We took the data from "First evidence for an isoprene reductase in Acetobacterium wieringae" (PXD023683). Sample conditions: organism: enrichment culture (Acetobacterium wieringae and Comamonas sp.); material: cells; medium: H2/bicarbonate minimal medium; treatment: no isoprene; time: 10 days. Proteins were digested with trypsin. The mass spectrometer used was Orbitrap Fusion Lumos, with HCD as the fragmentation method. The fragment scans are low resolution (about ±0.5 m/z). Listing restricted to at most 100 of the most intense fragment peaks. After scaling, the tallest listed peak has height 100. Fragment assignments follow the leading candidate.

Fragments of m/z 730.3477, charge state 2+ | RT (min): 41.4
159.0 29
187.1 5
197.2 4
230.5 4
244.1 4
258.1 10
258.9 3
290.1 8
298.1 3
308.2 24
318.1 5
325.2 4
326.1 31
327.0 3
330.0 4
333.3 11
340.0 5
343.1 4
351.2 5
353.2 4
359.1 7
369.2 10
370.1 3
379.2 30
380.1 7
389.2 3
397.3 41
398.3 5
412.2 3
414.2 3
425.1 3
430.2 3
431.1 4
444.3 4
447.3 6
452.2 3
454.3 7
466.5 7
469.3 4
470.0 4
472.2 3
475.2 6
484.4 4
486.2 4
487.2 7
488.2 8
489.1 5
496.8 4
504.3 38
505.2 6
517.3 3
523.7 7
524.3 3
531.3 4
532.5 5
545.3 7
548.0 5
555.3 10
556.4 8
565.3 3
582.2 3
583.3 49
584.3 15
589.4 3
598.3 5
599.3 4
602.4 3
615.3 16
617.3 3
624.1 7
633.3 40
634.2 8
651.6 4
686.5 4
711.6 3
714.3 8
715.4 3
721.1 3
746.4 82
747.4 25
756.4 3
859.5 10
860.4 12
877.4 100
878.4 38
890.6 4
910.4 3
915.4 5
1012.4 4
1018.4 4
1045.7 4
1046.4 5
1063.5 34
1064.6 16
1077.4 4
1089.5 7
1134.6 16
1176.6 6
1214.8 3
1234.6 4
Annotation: y3 (333.3), y4 (447.3), y5 (504.3), y6 (633.3), y7 (746.4), y8 (877.4), y9 (1063.5), y10 (1134.6), b3 (326.1), b4 (397.3), b5 (583.3), b6 (714.3), y2-18 (258.1), y5-18 (486.2), y5-17 (487.2), y6-18 (615.3), y8-18 (859.5), y8-17 (860.4), b3-18 (308.2), b4-18 (379.2), b5-18 (565.3), a2 (197.2), a3 (298.1), a4 (369.2), a5 (555.3), imm. W (159.0), b4-18 M+1 (380.1), b4 M+1 (398.3), y5 M+1 (505.2), b5 M+1 (584.3), y6 M+1 (634.2), b6 M+1 (715.4), y7 M+1 (747.4), y8 M+1 (878.4), y9 M+1 (1064.6)
ID: (-17.03)-QLTAWMLEGNGEK (secure, 99%)
PTMs: cyclisation to pyroglutamate on the N-terminus
Order not shown by the fragments: Q1-T3, G11-K13